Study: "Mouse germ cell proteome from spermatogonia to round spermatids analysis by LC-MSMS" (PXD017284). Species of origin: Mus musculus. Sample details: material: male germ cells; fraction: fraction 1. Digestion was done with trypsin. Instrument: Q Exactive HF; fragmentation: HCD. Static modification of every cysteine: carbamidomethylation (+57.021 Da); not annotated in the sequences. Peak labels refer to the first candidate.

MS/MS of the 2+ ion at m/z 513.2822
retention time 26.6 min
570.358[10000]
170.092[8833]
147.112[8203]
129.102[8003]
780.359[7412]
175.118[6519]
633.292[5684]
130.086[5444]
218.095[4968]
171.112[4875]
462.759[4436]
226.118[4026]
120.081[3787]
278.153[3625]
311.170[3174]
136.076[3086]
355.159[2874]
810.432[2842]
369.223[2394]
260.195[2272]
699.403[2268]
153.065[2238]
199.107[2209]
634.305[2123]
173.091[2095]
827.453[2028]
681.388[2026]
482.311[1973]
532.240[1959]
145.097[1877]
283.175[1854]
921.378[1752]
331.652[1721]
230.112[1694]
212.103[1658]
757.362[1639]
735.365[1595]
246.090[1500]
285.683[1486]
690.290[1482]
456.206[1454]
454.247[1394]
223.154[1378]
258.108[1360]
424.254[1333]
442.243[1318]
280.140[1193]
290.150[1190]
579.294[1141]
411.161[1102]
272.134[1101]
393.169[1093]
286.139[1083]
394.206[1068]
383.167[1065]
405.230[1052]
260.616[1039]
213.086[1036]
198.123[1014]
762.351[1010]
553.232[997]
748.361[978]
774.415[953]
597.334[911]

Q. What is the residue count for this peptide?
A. 10 residues.

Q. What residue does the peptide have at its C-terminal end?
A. K, that is, lysine.

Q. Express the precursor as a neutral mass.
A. Taking the proton mass 1.00728 off the m/z and then multiplying by 2 gives 1024.550 Da.

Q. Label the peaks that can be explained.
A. y1 +K (147.112); y2 +L (260.195); y6 (570.358); y6^2+ (285.683); y7 +E (699.403); y8 +Q (827.453); y9^2+ +P (462.759); b2 +TP (199.107); b4 +QE (456.206); y1-H2O (129.102); y1-NH3 (130.086); y7-H2O (681.388); y8-NH3 (810.432); y8-H2O^2+ (405.230); y9-NH3^2+ (454.247); b8-H2O (748.361); a2 (171.112); int PGG (212.103); int PGGV (311.170); int PQE (355.159); int PGGVL (424.254)

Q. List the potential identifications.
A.
- TPQEPGGVLK	0.99

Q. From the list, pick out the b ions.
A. b2 and b4.

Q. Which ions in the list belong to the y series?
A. y1, y2, y6, y7, y8 and y9.

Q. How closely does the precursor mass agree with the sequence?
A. Referenced to the computed m/z of 513.2849, the error is -5.3 ppm.